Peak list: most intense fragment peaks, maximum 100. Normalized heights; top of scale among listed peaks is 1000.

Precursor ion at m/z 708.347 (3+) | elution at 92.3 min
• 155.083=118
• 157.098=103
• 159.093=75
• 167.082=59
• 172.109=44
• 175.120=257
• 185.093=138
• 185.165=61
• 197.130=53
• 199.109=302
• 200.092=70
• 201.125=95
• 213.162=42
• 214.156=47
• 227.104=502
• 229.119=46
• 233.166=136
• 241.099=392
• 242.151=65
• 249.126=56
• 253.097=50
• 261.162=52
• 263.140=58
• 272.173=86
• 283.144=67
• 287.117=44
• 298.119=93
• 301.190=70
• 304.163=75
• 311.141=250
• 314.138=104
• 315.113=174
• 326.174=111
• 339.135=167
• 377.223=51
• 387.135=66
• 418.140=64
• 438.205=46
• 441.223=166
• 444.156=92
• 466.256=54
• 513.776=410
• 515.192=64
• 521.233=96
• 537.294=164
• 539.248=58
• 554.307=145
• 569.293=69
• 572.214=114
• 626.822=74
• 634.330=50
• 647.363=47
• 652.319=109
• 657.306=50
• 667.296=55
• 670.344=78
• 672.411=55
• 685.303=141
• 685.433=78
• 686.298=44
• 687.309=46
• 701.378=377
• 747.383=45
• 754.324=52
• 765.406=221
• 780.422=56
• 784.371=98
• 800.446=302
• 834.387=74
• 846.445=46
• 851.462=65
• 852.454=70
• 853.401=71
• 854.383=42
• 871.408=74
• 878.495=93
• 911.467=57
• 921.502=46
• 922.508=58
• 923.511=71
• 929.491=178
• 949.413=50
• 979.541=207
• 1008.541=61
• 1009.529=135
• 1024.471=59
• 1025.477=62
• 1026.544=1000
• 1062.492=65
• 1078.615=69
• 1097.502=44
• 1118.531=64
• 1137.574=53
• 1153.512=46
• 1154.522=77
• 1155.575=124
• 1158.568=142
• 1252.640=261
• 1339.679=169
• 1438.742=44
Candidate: GPC[+57.0215]EQLVSPEPEVFLHER, probability 0.99
PTMs: carbamidomethylation on C3
Formula: C93H143N25O30S
Calculated monoisotopic mass: 2122.0153 Da
Cleavages seen: 15 of 17
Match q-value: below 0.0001
Protein's organism: Bombyx mori
Neutral mass: 2122.019 Da
Stretches of unproven order: G1-P2, P9-E10
Annotated peaks:
m/z 155.083: b2
m/z 157.098: internal SP-CO
m/z 167.082: internal SP-H2O
m/z 175.120: y1
m/z 185.093: internal SP
m/z 185.165: internal LV-CO
m/z 199.109: internal PE-CO
m/z 201.125: internal EV-CO
m/z 213.162: internal LV
m/z 214.156: internal QL-CO
m/z 227.104: internal PE
m/z 229.119: internal EV
m/z 233.166: internal FL-CO
m/z 242.151: internal QL
m/z 261.162: internal FL
m/z 287.117: a3
m/z 304.163: y2
m/z 314.138: internal SPE
m/z 315.113: b3
m/z 326.174: internal PEV
m/z 387.135: internal PC[+57.0215]E
m/z 418.140: internal C[+57.0215]EQ
m/z 441.223: y3
m/z 444.156: b4
m/z 513.776: y8++
m/z 515.192: internal PC[+57.0215]EQ
m/z 554.307: y4
m/z 569.293: y9-H2O++
m/z 572.214: b5
m/z 626.822: y10++
m/z 657.306: a6
m/z 667.296: b6-H2O
m/z 670.344: y11++
m/z 685.303: b6
m/z 701.378: y5
m/z 784.371: b7
m/z 800.446: y6
m/z 854.383: b8-NH3
m/z 871.408: b8
m/z 929.491: y7
m/z 1008.541: y8-H2O
m/z 1026.544: y8
m/z 1097.502: b10
m/z 1137.574: y9-H2O
m/z 1252.640: y10
m/z 1339.679: y11
m/z 1438.742: y12

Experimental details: In terms of species, the sample is from Bombyx mori. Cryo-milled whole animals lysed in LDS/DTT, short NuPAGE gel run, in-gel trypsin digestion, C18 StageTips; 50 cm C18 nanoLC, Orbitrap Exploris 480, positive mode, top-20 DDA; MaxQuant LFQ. Sample details: material: whole animal; time: egg, freshly laid (white); stage: egg. Digestion: trypsin. Fragmentation was carried out by HCD, with Orbitrap Exploris 480 as the instrument.